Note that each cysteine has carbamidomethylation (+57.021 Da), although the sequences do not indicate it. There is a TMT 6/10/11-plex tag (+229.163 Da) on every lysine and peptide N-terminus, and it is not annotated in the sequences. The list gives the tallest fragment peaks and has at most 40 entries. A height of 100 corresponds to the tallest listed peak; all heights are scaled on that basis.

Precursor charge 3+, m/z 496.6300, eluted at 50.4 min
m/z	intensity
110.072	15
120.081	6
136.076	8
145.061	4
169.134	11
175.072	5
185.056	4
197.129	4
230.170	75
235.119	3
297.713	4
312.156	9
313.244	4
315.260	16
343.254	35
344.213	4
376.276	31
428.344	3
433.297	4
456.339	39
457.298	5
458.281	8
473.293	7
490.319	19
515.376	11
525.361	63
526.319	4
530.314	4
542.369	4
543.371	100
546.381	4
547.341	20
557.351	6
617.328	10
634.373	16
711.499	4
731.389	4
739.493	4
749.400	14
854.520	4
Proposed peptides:
- ILSPVDSGNK: 90%
Modified residues: only the fixed ones
Error: -5.3 ppm
Matched intensity: 83%
Backbone bonds with an ion: 8 of 9
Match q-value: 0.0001
Protein match: Spectrin beta chain, erythrocytic (Sptb, P15508)
Protein's organism: Mus musculus
Annotated peaks:
110.072	15	?
120.081	6	?
136.076	8	?
145.061	4	SG internal
169.134	11	PV-CO internal
175.072	5	?
185.056	4	?
197.129	4	PV internal
230.170	75	tag ion
235.119	3	?
297.713	4	?
312.156	9	PVD internal
313.244	4	?
315.260	16	a(1)
343.254	35	b(1)
344.213	4	?
376.276	31	y(1)
428.344	3	a(2)
433.297	4	?
456.339	39	b(2)
457.298	5	?
458.281	8	?
473.293	7	y(2)-NH3
490.319	19	y(2)
515.376	11	a(3)
525.361	63	b(3)-H2O
526.319	4	?
530.314	4	y(3)-NH3
542.369	4	?
543.371	100	b(3)
546.381	4	?
547.341	20	y(3)
557.351	6	?
617.328	10	?
634.373	16	y(4)
711.499	4	a(5)
731.389	4	y(5)-H2O
739.493	4	b(5)
749.400	14	y(5)
854.520	4	b(6)

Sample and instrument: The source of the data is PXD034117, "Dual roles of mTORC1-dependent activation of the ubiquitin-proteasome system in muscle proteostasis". The material is from Mus musculus. Conditions of this sample: material: skeletal muscle. The proteins were cleaved with trypsin. The data come from Q Exactive HF.